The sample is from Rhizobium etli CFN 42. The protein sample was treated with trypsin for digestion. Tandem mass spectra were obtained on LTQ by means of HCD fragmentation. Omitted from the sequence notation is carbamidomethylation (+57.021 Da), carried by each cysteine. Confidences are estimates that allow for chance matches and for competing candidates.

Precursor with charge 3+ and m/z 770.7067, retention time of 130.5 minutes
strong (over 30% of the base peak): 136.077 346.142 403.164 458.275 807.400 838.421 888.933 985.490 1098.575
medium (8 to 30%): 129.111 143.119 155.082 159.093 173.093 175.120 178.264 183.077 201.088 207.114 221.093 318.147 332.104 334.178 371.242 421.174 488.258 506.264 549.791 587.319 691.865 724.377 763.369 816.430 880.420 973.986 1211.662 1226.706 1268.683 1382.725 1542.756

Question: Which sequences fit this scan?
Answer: EAYGIYACNGILFNHESPVR
Posterior probability: 0.99

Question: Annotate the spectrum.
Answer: immonium Y at 136.077, a2 at 173.093, y1 at 175.120, b2-H2O at 183.077, b2 at 201.088, int YG at 221.093, int CNG at 332.104, int YGI at 334.178, b3-H2O at 346.142, y3 at 371.242, b4-H2O at 403.164, b4 at 421.174, y4 at 458.275, y9++ at 549.791, y5 at 587.319, y12++ at 691.865, y6 at 724.377, y13-NH3++ at 763.369, y14++ at 807.400, y7 at 838.421, y15-NH3++ at 880.420, y15++ at 888.933, y17++ at 973.986, y8 at 985.490, y9 at 1098.575, y10 at 1211.662, y11 at 1268.683, y12 at 1382.725, y13 at 1542.756

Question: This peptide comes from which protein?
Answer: GDP-mannose 4,6-dehydratase (noeL1, Q2KC60), residues 172 to 191.

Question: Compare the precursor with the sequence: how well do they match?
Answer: The deviation from the calculated m/z of 770.7039 is +3.6 ppm.

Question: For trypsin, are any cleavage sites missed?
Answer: Missed sites: 0.

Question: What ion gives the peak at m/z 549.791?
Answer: The annotation at m/z 549.791 is y9++, which stands for the last 9 residues (LFNHESPVR), charge 2+.